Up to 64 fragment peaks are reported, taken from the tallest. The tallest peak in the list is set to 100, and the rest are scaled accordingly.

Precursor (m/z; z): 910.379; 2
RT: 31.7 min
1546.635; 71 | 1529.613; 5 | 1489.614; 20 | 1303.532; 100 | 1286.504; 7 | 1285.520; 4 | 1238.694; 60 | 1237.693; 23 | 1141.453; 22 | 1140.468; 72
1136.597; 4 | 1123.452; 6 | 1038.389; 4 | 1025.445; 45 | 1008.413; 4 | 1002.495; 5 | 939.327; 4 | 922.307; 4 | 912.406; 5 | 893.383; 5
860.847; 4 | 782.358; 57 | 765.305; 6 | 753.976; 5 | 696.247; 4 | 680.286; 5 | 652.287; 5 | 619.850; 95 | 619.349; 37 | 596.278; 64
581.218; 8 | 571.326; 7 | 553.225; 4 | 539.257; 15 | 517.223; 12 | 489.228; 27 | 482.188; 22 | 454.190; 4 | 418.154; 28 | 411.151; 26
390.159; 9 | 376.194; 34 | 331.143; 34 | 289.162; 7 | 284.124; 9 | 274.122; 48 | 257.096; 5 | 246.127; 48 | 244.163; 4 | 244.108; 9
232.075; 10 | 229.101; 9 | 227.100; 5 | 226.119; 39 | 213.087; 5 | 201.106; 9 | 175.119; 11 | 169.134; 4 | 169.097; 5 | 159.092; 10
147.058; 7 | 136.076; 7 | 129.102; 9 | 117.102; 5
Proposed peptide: VC[+71.0371]GWYDNEWGYSNR, 90%
Molecular formula: C81H106N22O25S
Monoisotopic mass: 1818.7420 Da
Share of listed intensity explained: 63%
Cleavages seen: 12 of 13
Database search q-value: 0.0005
Precursor neutral mass: 1818.743 Da
Residues the ladder does not order: N7-E8
Peaks accounted for: 136.076: imm(Y); 159.092: imm(W); 175.119: y1; 232.075: int C[+71.0371]G; 244.108: int GW; 246.127: a2; 274.122: b2; 289.162: y2; 331.143: b3; 376.194: y3; 418.154: int C[+71.0371]GW; 489.228: a4; 517.223: b4; 539.257: y4; 581.218: int C[+71.0371]GWY; 596.278: y5; 652.287: a5; 680.286: b5; 765.305: y12-NH3²⁺; 782.358: y6; 860.847: y13²⁺; 893.383: y7-H2O; 1008.413: y8-NH3; 1025.445: y8; 1038.389: b8; 1123.452: y9-NH3; 1140.468: y9; 1285.520: y10-H2O; 1286.504: y10-NH3; 1303.532: y10; 1489.614: y11; 1529.613: y12-NH3; 1546.635: y12

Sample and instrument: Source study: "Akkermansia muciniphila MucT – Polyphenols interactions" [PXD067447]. The sample material stems from Akkermansia muciniphila ATCC BAA-835. The proteins were cleaved with trypsin. How were the spectra acquired? On Orbitrap Exploris 480, using HCD.